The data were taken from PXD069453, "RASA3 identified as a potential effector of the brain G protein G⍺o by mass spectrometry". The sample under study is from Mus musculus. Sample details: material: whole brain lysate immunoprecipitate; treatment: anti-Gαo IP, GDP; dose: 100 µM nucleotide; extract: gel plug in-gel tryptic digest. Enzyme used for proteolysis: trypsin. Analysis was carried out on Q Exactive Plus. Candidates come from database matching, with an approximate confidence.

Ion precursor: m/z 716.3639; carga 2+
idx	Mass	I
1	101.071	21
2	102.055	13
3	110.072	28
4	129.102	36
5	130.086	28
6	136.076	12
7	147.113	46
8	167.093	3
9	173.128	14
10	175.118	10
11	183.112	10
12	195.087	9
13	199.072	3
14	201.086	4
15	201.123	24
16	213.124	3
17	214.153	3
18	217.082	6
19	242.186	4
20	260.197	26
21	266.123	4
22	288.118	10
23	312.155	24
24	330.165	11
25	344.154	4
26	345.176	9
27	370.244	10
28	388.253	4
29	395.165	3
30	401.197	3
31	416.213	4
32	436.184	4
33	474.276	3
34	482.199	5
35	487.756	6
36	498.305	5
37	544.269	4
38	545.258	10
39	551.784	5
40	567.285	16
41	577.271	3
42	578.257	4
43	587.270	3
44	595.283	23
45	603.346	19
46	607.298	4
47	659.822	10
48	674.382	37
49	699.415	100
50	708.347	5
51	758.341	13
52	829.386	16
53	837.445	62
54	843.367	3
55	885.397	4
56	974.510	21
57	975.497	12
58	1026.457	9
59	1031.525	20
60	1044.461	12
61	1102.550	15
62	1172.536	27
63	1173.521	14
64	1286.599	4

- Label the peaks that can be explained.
  y1 +K	147.113
y2 +I	260.197
y3 +Q	388.253
y5 +SQ	603.346
y6 +A	674.382
y7 +Y	837.445
y8 +H	974.510
y8 2+	487.756
y9 +G	1031.525
y10 2+ +A	551.784
y12 2+ +SE	659.822
b2 +LS	201.123
b3 +E	330.165
b4 +A	401.197
b6 +GH	595.283
b7 +Y	758.341
b8 +A	829.386
b11 +SQQ	1172.536
y1-H2O	129.102
y1-NH3	130.086
y2-H2O	242.186
y3-H2O	370.244
y4-H2O	498.305
y11-H2O 2+	607.298
b2-H2O	183.112
b3-H2O	312.155
b6-H2O	577.271
b10-H2O	1026.457
b11-NH3 2+	578.257
a2	173.128
a6	567.285
GH-CO internal	167.093
GH internal	195.087
SE-H2O internal	199.072
EA internal	201.086
SE internal	217.082
AGH internal	266.123
SEA internal	288.118
SQQ internal	344.154
EAGH internal	395.165
imm. Q	101.071
imm. E	102.055
imm. H	110.072
imm. Y	136.076

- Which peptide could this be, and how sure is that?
  LSEAGHYASQQIK
Match confidence: 0.99
Alternatives: nothing close

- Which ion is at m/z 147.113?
  m/z: 147.113 | Ion: y1 | Description: the last residue (K), charge 1+

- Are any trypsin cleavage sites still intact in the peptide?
  No site was missed.

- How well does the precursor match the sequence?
  The calculated m/z comes out at 716.3650, for an error of -1.5 ppm.

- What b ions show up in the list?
  b2, b3, b4, b6, b7, b8 and b11.